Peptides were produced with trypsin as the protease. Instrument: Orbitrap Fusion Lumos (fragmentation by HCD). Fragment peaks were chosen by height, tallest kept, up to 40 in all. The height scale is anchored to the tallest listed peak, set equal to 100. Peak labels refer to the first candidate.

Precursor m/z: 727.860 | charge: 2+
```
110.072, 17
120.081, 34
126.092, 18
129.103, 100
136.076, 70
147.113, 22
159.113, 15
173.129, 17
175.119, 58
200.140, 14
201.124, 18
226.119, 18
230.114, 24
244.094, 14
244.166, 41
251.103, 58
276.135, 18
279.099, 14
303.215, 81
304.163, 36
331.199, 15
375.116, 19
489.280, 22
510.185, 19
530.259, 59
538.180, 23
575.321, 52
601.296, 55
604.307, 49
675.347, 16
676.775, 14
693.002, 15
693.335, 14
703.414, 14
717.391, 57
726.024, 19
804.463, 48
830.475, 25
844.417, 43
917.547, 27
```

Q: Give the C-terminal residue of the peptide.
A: Residue: lysine (K).

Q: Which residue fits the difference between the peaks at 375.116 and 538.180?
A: The gap is 163.064, which matches tyrosine (Y), residue mass 163.063.

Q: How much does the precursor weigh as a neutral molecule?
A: Mass (neutral) 1453.705 Da, computed as (m/z − 1.00728) × 2.

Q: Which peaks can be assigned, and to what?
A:
120.081 immonium F
129.103 y1-H2O
136.076 immonium Y
147.113 y1
244.166 y2
331.199 y3
375.116 b4
510.185 a5
538.180 b5
575.321 y5
703.414 y6
804.463 y7
917.547 y8

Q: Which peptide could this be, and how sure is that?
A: GSDDYITKPFSPK
Probability: 99%

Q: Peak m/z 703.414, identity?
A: Ion y6 is the peak at m/z 703.414: the last 6 residues (KPFSPK), charge 1+.

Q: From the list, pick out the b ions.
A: b4 and b5.

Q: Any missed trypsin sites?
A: It has none.